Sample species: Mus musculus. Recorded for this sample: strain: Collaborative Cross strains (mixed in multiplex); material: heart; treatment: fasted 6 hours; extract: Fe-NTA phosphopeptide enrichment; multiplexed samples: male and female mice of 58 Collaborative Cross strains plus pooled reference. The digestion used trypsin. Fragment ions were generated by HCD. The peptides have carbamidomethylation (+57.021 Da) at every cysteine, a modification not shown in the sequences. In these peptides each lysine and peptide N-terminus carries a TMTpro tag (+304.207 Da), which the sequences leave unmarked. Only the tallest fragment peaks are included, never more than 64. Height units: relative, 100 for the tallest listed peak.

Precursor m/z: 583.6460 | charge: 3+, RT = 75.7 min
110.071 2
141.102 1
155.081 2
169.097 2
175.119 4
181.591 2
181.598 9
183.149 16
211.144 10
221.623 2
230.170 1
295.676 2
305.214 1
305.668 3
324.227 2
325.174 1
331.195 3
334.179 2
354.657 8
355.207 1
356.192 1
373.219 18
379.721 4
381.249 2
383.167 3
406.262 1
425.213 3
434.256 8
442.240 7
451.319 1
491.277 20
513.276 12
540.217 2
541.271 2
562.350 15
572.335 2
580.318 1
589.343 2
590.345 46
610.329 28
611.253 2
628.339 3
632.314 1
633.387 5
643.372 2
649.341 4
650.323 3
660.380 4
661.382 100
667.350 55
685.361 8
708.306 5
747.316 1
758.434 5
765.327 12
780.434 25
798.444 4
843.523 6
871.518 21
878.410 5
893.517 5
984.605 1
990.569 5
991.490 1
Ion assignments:
141.102 → int AP-CO
155.081 → int GP
169.097 → int AP
175.119 → y1+
183.149 → int PL-CO
211.144 → int PL
221.623 → y4-H3PO4++
305.214 → cleaved tag
305.668 → y6-H3PO4++
324.227 → int PLL
334.179 → y7-H3PO4++
354.657 → y6++
355.207 → y3-H2O+
356.192 → y3-NH3+
373.219 → y3+
381.249 → int VAPL
383.167 → y7++
406.262 → a1+
434.256 → b1+
442.240 → y4-H3PO4+
491.277 → b2+
513.276 → y5-H3PO4+
540.217 → y4+
562.350 → a3+
572.335 → b3-H2O+
590.345 → b3+
610.329 → y6-H3PO4+
611.253 → y5+
633.387 → a4+
643.372 → b4-H2O+
649.341 → y13-H2O++
661.382 → b4+
667.350 → y7-H3PO4+
708.306 → y6+
747.316 → y7-H2O+
758.434 → b5+
765.327 → y7+
780.434 → y8-H3PO4+
843.523 → a6+
871.518 → b6+
878.410 → y8+
893.517 → y9-H3PO4+
984.605 → b7+
990.569 → y10-H3PO4+
991.490 → y9+
Rank 1: EGVAPLLGPAS[+79.9663]PTR - 0.99
PTMs: phosphorylation on S11; Calculated monoisotopic mass: 1747.9194 Da; Error: -1.9 ppm; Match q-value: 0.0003; Source protein: Kinase (Itpkb, B2RXC2); Protein positions: 237-250; Organism: Mus musculus; Neutral mass: 1747.916 Da